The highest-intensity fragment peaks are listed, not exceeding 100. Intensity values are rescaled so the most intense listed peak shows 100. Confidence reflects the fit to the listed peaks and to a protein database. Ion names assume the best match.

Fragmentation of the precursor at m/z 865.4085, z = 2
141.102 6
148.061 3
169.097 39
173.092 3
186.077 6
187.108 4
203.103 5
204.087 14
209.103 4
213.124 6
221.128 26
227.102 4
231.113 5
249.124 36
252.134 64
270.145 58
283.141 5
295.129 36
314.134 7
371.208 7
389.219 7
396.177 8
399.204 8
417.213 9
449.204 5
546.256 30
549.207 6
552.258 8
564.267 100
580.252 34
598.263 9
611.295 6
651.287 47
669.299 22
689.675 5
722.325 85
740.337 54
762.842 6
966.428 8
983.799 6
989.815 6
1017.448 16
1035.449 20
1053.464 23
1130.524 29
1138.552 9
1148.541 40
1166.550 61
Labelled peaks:
148.061,y1 +E
295.129,y2 +F
396.177,y3 +T
564.267,y5 +PA
227.102,b2 +EP
598.263,b5 +YAH
669.299,b6 +A
740.337,b7 +A
966.428,b9 +PE
1053.464,b10 +S
1166.550,b11 +I
449.204,y4-H2O
546.256,y5-H2O
580.252,b5-H2O
651.287,b6-H2O
722.325,b7-H2O
1035.449,b10-H2O
1148.541,b11-H2O
1138.552,a11
141.102,int(AP-CO)
169.097,int(AP)
173.092,int(AT)
209.103,int(AH)
221.128,int(TF-CO)
231.113,int(TF-H2O)
249.124,int(TF)
252.134,int(PAT-H2O)
270.145,int(PAT)
314.134,int(PES)
417.213,int(PATF)
611.295,int(PYAHAA)
Best match: EPYAHAAPESIPATFE
Confidence: secure, 99%
Monoisotopic mass: 1728.7995 Da | Explained intensity: 86% | Bond coverage: 10 of 15 | Protein's organism: Mus musculus | Order not shown by the fragments: E1-P2, Y3-H5, P8-E9, P12-A13

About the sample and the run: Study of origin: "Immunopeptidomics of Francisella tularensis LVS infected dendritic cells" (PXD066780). A protease was not used on the sample before the peptides were measured. Instrument = Q Exactive.